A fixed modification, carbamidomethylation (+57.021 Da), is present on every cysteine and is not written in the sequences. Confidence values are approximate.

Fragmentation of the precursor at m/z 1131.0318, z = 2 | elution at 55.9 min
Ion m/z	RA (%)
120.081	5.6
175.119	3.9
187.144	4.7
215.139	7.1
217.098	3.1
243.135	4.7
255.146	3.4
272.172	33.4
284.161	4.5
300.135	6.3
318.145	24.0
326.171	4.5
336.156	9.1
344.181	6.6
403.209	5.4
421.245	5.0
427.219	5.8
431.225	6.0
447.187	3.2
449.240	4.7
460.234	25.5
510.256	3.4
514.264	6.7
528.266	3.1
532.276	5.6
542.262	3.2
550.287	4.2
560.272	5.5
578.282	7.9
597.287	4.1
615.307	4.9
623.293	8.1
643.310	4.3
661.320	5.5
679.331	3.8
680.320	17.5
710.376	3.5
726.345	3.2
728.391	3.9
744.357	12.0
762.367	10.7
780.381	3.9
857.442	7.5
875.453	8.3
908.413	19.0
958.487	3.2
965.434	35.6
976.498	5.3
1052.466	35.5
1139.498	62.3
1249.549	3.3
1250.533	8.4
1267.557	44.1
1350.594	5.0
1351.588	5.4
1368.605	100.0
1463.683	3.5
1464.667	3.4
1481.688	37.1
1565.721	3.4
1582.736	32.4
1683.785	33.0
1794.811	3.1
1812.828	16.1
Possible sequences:
* FSTLETTLTQSSGPMGYGMPR	0.99
PTMs: none
Monoisotopic mass: 2260.0504 Da
Precursor error: -0.6 ppm
Intensity explained: 89%
Observed mass: 2260.049 Da
Ions assigned:
- y1, 175.119
- y2, 272.172
- y3, 403.209
- y4, 460.234
- y5, 623.293
- y6, 680.320
- y8, 908.413
- y9, 965.434
- y10, 1052.466
- y11, 1139.498
- y12, 1267.557
- y13, 1368.605
- y14, 1481.688
- y15, 1582.736
- y16, 1683.785
- y17, 1812.828
- b3, 336.156
- b4, 449.240
- b5, 578.282
- b6, 679.331
- b7, 780.381
- y2-NH3, 255.146
- y12-H2O, 1249.549
- y12-NH3, 1250.533
- y13-H2O, 1350.594
- y13-NH3, 1351.588
- y14-H2O, 1463.683
- y14-NH3, 1464.667
- y15-NH3, 1565.721
- y17-H2O, 1794.811
- b2-H2O, 217.098
- b3-H2O, 318.145
- b4-H2O, 431.225
- b5-H2O, 560.272
- b6-H2O, 661.320
- b7-H2O, 762.367
- b8-H2O, 875.453
- b9-H2O, 976.498
- a4, 421.245
- a5, 550.287
- internal TL-CO, 187.144
- internal TL, 215.139
- internal LE, 243.135
- internal TLE-H2O, 326.171
- internal TLE, 344.181
- imm F, 120.081

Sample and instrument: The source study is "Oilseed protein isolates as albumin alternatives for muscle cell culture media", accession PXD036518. The sample: organism: Brassica napus; material: rapeseed protein isolate; extract: alkaline extraction, acid precipitation, soluble at pH 7.2, ultrafiltration 3 kDa. The proteins underwent trypsin digestion. MS2 spectra: HCD, acquired on Orbitrap Exploris 480.